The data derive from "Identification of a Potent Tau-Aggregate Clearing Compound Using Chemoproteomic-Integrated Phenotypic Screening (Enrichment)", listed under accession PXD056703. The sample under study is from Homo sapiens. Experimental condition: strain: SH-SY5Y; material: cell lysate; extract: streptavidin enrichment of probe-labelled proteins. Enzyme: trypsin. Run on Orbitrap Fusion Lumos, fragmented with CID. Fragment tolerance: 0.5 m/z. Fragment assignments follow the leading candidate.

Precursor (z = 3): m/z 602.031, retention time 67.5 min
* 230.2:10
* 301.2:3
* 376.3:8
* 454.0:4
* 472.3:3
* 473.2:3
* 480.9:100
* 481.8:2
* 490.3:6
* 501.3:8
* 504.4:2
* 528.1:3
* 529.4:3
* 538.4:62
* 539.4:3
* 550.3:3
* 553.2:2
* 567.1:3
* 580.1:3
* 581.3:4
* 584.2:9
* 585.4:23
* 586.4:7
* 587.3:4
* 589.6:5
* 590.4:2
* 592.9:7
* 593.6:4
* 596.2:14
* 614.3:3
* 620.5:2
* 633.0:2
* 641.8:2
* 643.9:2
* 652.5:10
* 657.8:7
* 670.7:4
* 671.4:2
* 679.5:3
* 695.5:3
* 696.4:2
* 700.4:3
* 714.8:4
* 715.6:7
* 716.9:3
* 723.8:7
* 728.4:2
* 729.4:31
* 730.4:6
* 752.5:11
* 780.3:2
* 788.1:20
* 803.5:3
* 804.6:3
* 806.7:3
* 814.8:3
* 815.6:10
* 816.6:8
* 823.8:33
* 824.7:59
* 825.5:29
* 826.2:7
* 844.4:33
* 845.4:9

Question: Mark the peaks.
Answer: 376.3 (y1), 490.3 (y2), 480.9 (y4²⁺), 538.4 (y5²⁺), 652.5 (y7²⁺), 752.5 (y9²⁺), 301.2 (b1), 501.3 (b3), 614.3 (b4), 729.4 (b5), 844.4 (b6), 585.4 (y3-H2O), 730.4 (b5 13C), 845.4 (b6 13C)

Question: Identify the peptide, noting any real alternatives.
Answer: (+229.16)-AAEIDDK(+229.16)LNK(+229.16)
Estimated confidence: confident, 99%

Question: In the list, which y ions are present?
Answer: y1, y2, y4, y5, y7 and y9.

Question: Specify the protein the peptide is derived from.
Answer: Nesprin-2 (SYNE2, Q8WXH0), residues 5989 to 5998.

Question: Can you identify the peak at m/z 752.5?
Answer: Peak m/z 752.5 -> y9²⁺: the last 9 residues (AEIDDKLNK), charge 2+.

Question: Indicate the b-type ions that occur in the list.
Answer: b1, b3, b4, b5 and b6.